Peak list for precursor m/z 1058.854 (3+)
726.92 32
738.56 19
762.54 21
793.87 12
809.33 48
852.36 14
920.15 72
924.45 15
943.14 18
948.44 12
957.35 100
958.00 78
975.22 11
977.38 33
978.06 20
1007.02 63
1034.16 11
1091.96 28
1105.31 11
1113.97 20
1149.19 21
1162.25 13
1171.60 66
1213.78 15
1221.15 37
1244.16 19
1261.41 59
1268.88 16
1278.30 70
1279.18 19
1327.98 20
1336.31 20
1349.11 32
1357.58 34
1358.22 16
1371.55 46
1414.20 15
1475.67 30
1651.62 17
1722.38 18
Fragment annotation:
726.92,y14 2+
762.54,y15 2+ +A
920.15,y18 2+ +PAF
977.38,y19 2+ +D
1034.16,y20 2+ +L
1113.97,y21 2+ +C(cam)
1171.60,y22 2+ +D
1221.15,y23 2+ +V
1327.98,y25 2+ +VD
1371.55,y26 2+ +S
1007.02,y28 3+ +YI
948.44,b9
1651.62,b15
Candidate peptides:
1. GVYISVDVDC(cam)LDPAFAPGVSHIEPGGLSFR (0.90)
PTMs: carbamidomethylation on C10
Molecular formula: C143H216N36O44S
Share of listed intensity explained: 37%
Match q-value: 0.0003
Source protein: Arginase 1, mitochondrial (ARG1, Q7X7N2)
Measured neutral mass: 3173.540 Da
Stretches of unproven order: G1-V2, Y3-I4, V6-D7, P13-F15, P17-R30

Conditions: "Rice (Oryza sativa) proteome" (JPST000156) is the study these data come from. The sample was taken from Oryza sativa. The sample: material: undifferentiated cultured cells; extract: tryptic digest; fraction: IEF fraction 1. Digestion enzyme: trypsin. Data acquired on LTQ Orbitrap. Fragment m/z values are accurate only to about 0.5.